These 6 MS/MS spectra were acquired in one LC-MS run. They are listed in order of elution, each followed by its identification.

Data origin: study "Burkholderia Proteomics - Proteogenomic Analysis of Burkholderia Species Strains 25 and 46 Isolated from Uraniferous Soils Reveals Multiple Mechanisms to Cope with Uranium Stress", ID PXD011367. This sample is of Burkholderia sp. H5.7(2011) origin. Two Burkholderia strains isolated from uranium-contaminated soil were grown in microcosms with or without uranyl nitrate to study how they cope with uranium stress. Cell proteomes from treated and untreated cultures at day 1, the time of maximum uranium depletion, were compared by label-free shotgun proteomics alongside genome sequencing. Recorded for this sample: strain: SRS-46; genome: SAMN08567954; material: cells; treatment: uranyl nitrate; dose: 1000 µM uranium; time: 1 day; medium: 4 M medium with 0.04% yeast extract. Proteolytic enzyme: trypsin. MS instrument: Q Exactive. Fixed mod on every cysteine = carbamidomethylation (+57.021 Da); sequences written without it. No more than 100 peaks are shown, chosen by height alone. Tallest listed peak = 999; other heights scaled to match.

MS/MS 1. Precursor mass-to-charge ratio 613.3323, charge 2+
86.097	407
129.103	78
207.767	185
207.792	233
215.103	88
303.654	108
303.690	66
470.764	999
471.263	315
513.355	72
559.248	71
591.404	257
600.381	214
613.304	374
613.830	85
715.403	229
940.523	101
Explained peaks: L/I immonium = 86.097; y1-H2O = 129.103; y8++ = 470.764; y8++ isotope = 471.263; y4 = 513.355; y5 = 600.381; y6 = 715.403; y8 = 940.523
Best match: LGDPQDSPIRK
Assignment confidence: fairly confident

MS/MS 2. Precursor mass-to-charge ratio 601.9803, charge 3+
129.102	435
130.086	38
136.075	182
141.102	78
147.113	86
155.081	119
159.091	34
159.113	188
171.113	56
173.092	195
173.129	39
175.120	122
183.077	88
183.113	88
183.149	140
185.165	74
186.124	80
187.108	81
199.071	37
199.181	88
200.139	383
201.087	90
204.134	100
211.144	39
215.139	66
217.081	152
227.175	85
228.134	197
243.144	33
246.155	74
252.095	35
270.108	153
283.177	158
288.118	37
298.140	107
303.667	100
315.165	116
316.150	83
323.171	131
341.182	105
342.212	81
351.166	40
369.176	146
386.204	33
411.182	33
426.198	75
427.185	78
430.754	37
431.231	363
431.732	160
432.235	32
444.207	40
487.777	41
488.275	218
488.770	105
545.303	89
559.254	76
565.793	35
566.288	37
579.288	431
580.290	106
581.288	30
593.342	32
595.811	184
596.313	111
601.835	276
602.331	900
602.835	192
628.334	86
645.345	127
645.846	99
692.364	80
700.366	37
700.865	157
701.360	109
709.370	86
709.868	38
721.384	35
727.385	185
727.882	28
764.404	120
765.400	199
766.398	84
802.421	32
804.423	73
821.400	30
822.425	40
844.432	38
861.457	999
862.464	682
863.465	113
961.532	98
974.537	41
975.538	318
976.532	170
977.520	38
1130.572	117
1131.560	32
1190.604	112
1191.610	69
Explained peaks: Y immonium = 136.075; a2 = 173.092; y1 = 175.120; b2-H2O = 183.077; b2 = 201.087; b3-H2O = 270.108; internal PGK = 283.177; b3 = 288.118; internal VSE-H2O = 298.140; internal SVQ = 315.165; internal VSE = 316.150; b4-H2O = 369.176; internal ASVQ = 386.204; y8++ = 431.231; y8++ isotope = 431.732; y8++ 2nd isotope = 432.235; internal QVSE = 444.207; y9++ = 487.777; y5 = 579.288; y5 isotope = 580.290; y5 2nd isotope = 581.288; y11++ = 595.811; y11++ isotope = 596.313; y12++ = 645.345; y12++ isotope = 645.846; y13-H2O++ = 700.366; y13-NH3++ = 700.865; y13-NH3++ isotope = 701.360; y13++ = 709.370; y13++ isotope = 709.868; y7 = 764.404; y15++ = 802.421; y8-NH3 = 844.432; y8 = 861.457; y8 isotope = 862.464; y8 2nd isotope = 863.465; y9 = 974.537; y11 = 1190.604; y11 isotope = 1191.610
Best match: EASVQVSEIPGKPGSYR
Assignment confidence: confident

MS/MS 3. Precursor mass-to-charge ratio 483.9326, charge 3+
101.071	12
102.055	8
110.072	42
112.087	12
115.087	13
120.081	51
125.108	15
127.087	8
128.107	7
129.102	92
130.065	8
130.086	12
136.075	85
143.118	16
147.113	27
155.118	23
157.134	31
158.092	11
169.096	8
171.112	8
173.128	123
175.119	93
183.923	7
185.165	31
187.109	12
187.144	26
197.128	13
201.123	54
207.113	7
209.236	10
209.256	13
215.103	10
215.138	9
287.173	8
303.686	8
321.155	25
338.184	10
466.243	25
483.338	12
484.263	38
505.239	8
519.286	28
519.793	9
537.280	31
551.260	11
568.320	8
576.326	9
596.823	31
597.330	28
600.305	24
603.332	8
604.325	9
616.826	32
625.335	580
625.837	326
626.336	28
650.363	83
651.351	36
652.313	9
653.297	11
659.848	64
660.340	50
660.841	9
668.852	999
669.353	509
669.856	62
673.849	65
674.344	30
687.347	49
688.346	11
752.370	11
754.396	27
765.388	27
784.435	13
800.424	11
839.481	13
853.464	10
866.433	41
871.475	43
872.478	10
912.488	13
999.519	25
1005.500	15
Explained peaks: Q immonium = 101.071; R-NH3 immonium = 112.087; Y immonium = 136.075; internal GI-CO = 143.118; y1-NH3 = 158.092; internal GI = 171.112; a2 = 173.128; y1 = 175.119; b2 = 201.123; y2-NH3 = 321.155; y2 = 338.184; y3 = 466.243; y4 = 537.280; y9++ = 568.320; y10++ = 596.823; y10++ isotope = 597.330; y11-NH3++ = 616.826; y11++ = 625.335; y11++ isotope = 625.837; y11++ 2nd isotope = 626.336; y5 = 650.363; y12-H2O++ = 659.848; y12-NH3++ = 660.340; y12-NH3++ isotope = 660.841; y12++ = 668.852; y12++ isotope = 669.353; y12++ 2nd isotope = 669.856; y6 = 765.388; b8 = 800.424; y7 = 866.433; y8-NH3 = 1005.500
Best match: LSGGIRTDLAQYR
Assignment confidence: confident

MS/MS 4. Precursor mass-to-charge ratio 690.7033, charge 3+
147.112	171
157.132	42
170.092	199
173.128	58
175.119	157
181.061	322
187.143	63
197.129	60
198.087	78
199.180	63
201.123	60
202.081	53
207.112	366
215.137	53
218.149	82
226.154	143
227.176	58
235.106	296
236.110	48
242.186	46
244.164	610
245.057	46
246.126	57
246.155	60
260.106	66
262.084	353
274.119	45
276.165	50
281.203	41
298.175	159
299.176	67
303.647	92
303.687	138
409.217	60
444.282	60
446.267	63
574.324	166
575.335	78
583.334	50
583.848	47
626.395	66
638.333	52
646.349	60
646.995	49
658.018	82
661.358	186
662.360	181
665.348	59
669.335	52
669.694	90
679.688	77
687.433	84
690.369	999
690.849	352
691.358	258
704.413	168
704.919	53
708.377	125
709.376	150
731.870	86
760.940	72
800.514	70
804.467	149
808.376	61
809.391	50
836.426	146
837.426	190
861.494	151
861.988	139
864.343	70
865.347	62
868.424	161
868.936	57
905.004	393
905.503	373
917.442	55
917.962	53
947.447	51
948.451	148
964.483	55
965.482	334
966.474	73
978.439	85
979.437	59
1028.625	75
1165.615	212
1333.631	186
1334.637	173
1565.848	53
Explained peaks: y1 = 147.112; b2-CH4SO = 198.087; y2-H2O = 226.154; y2 = 244.164; b2-NH3 = 245.057; b2 = 262.084; internal IKTT = 444.282; y6 = 687.433; y12++ = 704.413; y12++ isotope = 704.919; y13++ = 760.940; y7 = 800.514; y14++ = 804.467; y15++ = 861.494; y15++ isotope = 861.988; y16++ = 905.004; y16++ isotope = 905.503; y9 = 1028.625
Best match: NM(ox)SNSLIEHEVIKTTLPK
Assignment confidence: confident
Likely also present: GETYHFELVSNESGAGITR [z=3] - y1 = 175.119; y2 = 276.165; y4 = 446.267; y6 = 574.324; y7 = 661.358; b7 = 864.343

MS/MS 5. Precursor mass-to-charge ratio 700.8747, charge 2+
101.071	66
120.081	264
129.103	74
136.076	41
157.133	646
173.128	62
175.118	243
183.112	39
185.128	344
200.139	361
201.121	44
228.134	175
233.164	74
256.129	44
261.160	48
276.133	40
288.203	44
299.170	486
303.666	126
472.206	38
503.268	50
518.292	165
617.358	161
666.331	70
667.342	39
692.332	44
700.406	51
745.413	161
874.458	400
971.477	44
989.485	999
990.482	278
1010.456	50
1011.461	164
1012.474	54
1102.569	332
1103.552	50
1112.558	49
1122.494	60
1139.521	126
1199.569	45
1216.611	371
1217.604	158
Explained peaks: Q immonium = 101.071; a2 = 157.133; y1 = 175.118; b2 = 185.128; internal IN-CO = 200.139; internal IN = 228.134; y2 = 288.203; b3 = 299.170; internal NIDE = 472.206; y4 = 518.292; y5 = 617.358; y6 = 745.413; y7 = 874.458; y8-H2O = 971.477; y8 = 989.485; y8 isotope = 990.482; y9 = 1102.569; y10 = 1216.611
Best match: AINIDEQVETLR
Assignment confidence: confident

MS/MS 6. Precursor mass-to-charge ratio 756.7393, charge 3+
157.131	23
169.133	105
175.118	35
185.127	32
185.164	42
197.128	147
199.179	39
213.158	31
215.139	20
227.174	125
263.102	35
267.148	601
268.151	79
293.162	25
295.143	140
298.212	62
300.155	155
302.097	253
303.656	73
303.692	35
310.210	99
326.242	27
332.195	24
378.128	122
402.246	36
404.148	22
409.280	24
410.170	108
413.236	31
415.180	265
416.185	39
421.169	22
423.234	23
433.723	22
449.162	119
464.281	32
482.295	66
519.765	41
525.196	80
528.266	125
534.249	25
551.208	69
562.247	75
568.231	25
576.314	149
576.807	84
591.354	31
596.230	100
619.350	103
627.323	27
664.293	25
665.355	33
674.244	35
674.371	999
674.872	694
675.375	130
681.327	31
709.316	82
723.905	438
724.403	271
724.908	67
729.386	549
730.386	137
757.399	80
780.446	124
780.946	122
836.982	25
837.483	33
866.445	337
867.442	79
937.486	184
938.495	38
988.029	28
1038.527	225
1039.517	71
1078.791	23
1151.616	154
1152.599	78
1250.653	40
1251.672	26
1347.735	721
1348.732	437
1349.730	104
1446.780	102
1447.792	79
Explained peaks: internal AL-CO = 157.131; internal VP-CO = 169.133; y1 = 175.118; internal AL = 185.127; internal IV-CO = 185.164; internal VP = 197.128; internal LI-CO = 199.179; internal IV = 213.158; internal LT = 215.139; internal LI = 227.174; internal FD = 263.102; a2 = 267.148; a2 isotope = 268.151; b2 = 295.143; internal ALI = 298.212; internal DAL = 300.155; internal DDA = 302.097; internal IVP = 310.210; internal LIV = 326.242; internal FDD = 378.128; y3 = 402.246; internal IVPV = 409.280; b3 = 410.170; internal DALI = 413.236; internal DDAL = 415.180; internal DDAL isotope = 416.185; internal LTAH = 423.234; y7++ = 433.723; internal FDDA = 449.162; internal PVLTA = 482.295; y9++ = 519.765; b4 = 525.196; y10++ = 576.314; b5 = 596.230; internal PVLTAH = 619.350; y12++ = 674.371; y12++ isotope = 674.872; y12++ 2nd isotope = 675.375; b6 = 709.316; y13++ = 723.905; y13++ isotope = 724.403; y13++ 2nd isotope = 724.908; y6 = 729.386; y6 isotope = 730.386; y14++ = 780.446; y14++ isotope = 780.946; y15++ = 836.982; y15++ isotope = 837.483; y7 = 866.445; y7 isotope = 867.442; y8 = 937.486; y8 isotope = 938.495; y9 = 1038.527; y10 = 1151.616; y12 = 1347.735; y12 isotope = 1348.732; y12 2nd isotope = 1349.730
Best match: FFDDALIVPVLTAHPTEVQR
Assignment confidence: confident